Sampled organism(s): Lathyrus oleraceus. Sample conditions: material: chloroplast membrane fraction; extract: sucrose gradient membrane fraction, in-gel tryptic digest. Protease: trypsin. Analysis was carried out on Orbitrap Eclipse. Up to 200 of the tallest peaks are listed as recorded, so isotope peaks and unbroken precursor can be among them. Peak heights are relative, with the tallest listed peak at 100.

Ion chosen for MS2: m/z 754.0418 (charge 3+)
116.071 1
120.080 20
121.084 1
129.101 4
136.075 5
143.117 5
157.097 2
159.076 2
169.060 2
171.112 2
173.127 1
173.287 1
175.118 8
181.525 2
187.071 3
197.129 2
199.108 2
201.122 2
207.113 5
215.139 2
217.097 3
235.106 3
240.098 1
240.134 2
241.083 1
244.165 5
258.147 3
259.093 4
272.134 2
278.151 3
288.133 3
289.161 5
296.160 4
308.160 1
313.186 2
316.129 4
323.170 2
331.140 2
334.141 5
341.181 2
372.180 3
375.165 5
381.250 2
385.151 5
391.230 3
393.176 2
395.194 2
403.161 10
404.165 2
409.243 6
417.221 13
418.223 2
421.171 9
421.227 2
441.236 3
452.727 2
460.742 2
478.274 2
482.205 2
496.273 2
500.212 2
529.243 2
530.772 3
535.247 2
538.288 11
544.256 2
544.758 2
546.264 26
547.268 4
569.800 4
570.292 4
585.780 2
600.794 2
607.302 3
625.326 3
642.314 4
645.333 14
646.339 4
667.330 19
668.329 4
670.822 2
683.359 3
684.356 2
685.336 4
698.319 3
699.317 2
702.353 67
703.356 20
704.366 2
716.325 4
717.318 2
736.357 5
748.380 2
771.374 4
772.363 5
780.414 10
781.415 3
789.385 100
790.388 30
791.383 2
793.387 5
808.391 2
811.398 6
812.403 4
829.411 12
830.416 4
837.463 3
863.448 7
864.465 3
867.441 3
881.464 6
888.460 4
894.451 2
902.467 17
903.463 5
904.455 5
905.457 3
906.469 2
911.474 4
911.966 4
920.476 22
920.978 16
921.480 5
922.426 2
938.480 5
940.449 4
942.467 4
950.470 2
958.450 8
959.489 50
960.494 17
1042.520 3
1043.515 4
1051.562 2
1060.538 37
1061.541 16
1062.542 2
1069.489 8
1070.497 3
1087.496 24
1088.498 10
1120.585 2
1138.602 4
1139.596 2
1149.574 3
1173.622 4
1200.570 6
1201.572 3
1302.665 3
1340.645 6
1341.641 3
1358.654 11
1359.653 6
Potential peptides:
* EGFSPPTIEEITGISGVEQNR: 0.99
Monoisotopic mass: 2259.1019 Da
Precursor mass error: +0.7 ppm
Matched intensity: 82%
Protein match: Uncharacterized protein (KIW84_063855, A0A9D4WAY4)
Protein positions: 105-125
Species: Pisum sativum
Residues the ladder does not order: E1-G2, P5-T7
Peak identities: 789.385 is y_7, 702.353 is y_6, 959.489 is y_9, 1060.538 is y_10, 790.388 is y_7 13C, 546.264 is y_4, 1087.496 is b_10, 920.476 is y_17^2, 120.080 is immonium F, 703.356 is y_6 13C, 667.330 is internal-PPTIEE, 960.494 is y_9 13C, 902.467 is y_8, 920.978 is y_17^2 13C, 1061.541 is y_10 13C, 645.333 is y_5, 417.221 is y_3, 829.411 is b_8, 1358.654 is b_13, 538.288 is internal-PPTIE, 1088.498 is b_10 13C, 403.161 is b_4-18, 421.171 is b_4, 175.118 is y_1, 1069.489 is b_10-18, 958.450 is b_9, 1359.653 is b_13 13C, 409.243 is internal-PPTI, 1340.645 is b_13-18, 1200.570 is b_11, 811.398 is b_8-18, 143.117 is internal-GI-28, 903.463 is y_8 13C, 334.141 is b_3, 207.113 is internal-FS-28, 772.363 is y_7-17, 289.161 is y_2, 921.480 is y_17^2 13C2, 547.268 is y_4 13C, 940.449 is b_9-18, 1173.622 is y_11, 129.101 is internal-GV-28, 668.329 is internal-PPTIEE 13C, 830.416 is b_8 13C, 259.093 is internal-EE, 646.339 is y_5 13C, 911.474 is y_17-18^2, 296.160 is internal-PPT, 812.403 is b_8-18 13C, 316.129 is b_3-18, 716.325 is b_7, 771.374 is y_7-18, 942.467 is y_9-17, 1043.515 is y_10-17, 441.236 is internal-PTIE, 698.319 is b_7-18, 187.071 is b_2, 235.106 is internal-FS, 1341.641 is b_13-18 13C, 1070.497 is b_10-18 13C, 1042.520 is y_10-18, 258.147 is internal-GIS, 1302.665 is y_12, 530.772 is y_10^2, 278.151 is internal-PPT-18, 1201.572 is b_11 13C, 217.097 is internal-FS-18, 683.359 is internal-PTIEEI, 272.134 is y_2-17, 418.223 is y_3 13C, 393.176 is a_4, 323.170 is y_5^2, 157.097 is internal-GV, 197.129 is internal-TI-18, 500.212 is b_5-18, 529.243 is y_4-17, 201.122 is internal-IS, 1062.542 is y_10 13C2, 159.076 is a_2, 199.108 is internal-PT, 171.112 is internal-GI, 240.134 is internal-GIS-18, 215.139 is internal-TI, 169.060 is b_2-18, 404.165 is b_4-18 13C, 699.317 is b_7-18 13C, 704.366 is y_6 13C2, 395.194 is y_7^2, 241.083 is internal-EE-18, 121.084 is immonium F 13C, 173.127 is internal-IS-28